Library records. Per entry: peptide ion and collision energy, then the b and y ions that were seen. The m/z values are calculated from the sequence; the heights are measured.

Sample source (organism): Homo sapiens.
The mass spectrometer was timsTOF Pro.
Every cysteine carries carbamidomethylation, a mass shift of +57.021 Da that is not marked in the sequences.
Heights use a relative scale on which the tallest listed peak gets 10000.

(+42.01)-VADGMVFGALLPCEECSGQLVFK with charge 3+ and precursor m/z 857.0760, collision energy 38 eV
294.181; 3198 = y2 / 393.250; 4128 = y3 / 506.334; 3604 = y4 / 516.212; 10000 = b5 / 615.281; 9302 = b6 / 634.392; 1511 = y5 / 691.414; 3896 = y6 / 727.326; 6338 = y12++
762.349; 6685 = b7 / 778.446; 4534 = y7 / 783.868; 1976 = y13++ / 819.371; 4011 = b8 / 890.408; 6567 = b9 / 904.440; 2500 = y16++ / 938.476; 756 = y8 / 1003.492; 1628 = b10
1067.519; 698 = y9 / 1116.576; 3081 = b11 / 1214.571; 1163 = y22++ / 1356.592; 1511 = y11 / 1453.645; 3604 = y12

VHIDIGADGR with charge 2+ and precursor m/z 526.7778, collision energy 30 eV
232.140; 1775 = y2 / 237.135; 6108 = b2 / 347.167; 1741 = y3 / 350.219; 5015 = b3 / 418.204; 1707 = y4 / 465.246; 1980 = b4 / 475.226; 4709 = y5 / 578.330; 2218 = b5
588.310; 6655 = y6 / 635.351; 2014 = b6 / 703.337; 10000 = y7 / 706.388; 2048 = b7 / 816.421; 6860 = y8 / 821.415; 1707 = b8 / 953.480; 2423 = y9

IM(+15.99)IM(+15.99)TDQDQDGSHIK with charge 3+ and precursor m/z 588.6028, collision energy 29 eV
260.197; 2262 = y2 / 261.127; 4978 = b2 / 271.158; 3123 = y5++ / 328.672; 2852 = y6++ / 374.211; 4524 = b3 / 392.701; 3530 = y7++ / 397.256; 5112 = y3 / 450.215; 634 = y8++
484.288; 2036 = y4 / 514.244; 2354 = y9++ / 521.246; 7148 = b4 / 541.309; 8779 = y5 / 571.757; 2625 = y10++ / 622.281; 2172 = y11++ / 622.294; 1583 = b5 / 656.336; 10000 = y6
695.799; 1448 = y12++ / 737.321; 1131 = b6 / 752.341; 2896 = y13++ / 752.806; 3574 = b13++ / 784.395; 3394 = y7 / 825.859; 2489 = y14++ / 865.379; 2307 = b7 / 899.422; 3167 = y8
980.406; 1041 = b8 / 1027.480; 1177 = y9